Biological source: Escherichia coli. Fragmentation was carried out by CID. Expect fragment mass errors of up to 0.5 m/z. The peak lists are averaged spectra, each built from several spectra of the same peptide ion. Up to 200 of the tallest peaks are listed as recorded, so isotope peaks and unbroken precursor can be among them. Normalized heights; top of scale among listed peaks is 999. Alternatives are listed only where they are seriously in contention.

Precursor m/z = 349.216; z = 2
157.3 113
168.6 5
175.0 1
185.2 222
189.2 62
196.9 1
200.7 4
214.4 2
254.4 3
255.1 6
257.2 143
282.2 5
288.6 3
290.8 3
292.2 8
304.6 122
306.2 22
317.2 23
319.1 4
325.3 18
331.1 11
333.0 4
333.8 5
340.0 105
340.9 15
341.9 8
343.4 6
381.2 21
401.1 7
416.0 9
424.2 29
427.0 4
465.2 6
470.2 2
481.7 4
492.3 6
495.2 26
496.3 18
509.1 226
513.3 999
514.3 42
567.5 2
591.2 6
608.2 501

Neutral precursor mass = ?
The calculation (m/z − 1.00728) × 2 returns 696.417 Da.

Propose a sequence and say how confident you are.
1) AIPVQVA (confidence 0.98)

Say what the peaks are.
189.2 (y2), 317.2 (y3), 513.3 (y5), 185.2 (b2), 381.2 (b4), 509.1 (b5), 608.2 (b6), 495.2 (y5-18), 157.3 (a2), 340.0 (prec-18(2+)), 514.3 (y5 13C)

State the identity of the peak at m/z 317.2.
Peak m/z 317.2 -> y3: the last 3 residues (QVA), charge 1+.

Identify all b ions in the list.
b2, b4, b5 and b6.

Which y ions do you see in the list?
y2, y3 and y5.